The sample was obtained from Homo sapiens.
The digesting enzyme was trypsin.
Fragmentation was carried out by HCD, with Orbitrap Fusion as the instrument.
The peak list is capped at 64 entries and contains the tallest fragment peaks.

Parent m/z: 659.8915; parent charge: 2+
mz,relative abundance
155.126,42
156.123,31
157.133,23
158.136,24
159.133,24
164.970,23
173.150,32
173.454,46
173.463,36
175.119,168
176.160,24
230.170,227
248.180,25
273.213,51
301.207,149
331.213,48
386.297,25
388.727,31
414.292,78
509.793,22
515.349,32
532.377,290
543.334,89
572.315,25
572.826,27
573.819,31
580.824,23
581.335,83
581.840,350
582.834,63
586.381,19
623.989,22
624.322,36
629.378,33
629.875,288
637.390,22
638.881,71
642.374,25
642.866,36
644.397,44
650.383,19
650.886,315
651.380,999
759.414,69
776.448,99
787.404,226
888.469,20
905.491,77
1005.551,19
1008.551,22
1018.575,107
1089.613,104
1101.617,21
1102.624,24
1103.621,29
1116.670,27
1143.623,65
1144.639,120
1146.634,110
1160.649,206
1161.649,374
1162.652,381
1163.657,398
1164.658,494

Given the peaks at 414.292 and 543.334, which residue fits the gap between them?
For a gap of 129.042, the match is glutamate (E), with residue mass 129.043.

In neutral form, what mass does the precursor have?
The value is 1317.768 Da, the product of (m/z − 1.00728) and 2.

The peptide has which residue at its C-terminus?
It is arginine (R).

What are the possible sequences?
(tmt)-AIEDEK(tmt)R
How sure: strong, 90%

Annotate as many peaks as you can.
[(175.119, "y1"), (230.170, "tag ion"), (273.213, "a1"), (301.207, "b1"), (386.297, "a2"), (388.727, "y4²⁺"), (414.292, "b2"), (509.793, "y6²⁺"), (532.377, "y2"), (543.334, "b3"), (644.397, "y3-NH3"), (650.886, "p-H2O²⁺"), (651.380, "p-NH3²⁺"), (759.414, "y4-NH3"), (776.448, "y4"), (787.404, "b5"), (888.469, "y5-NH3"), (905.491, "y5"), (1018.575, "y6")]

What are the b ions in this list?
b1, b2, b3 and b5.

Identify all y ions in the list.
y1, y2, y4, y5 and y6.

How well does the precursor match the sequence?
The calculated m/z equals 659.8902; accordingly, the error equals +2.0 ppm.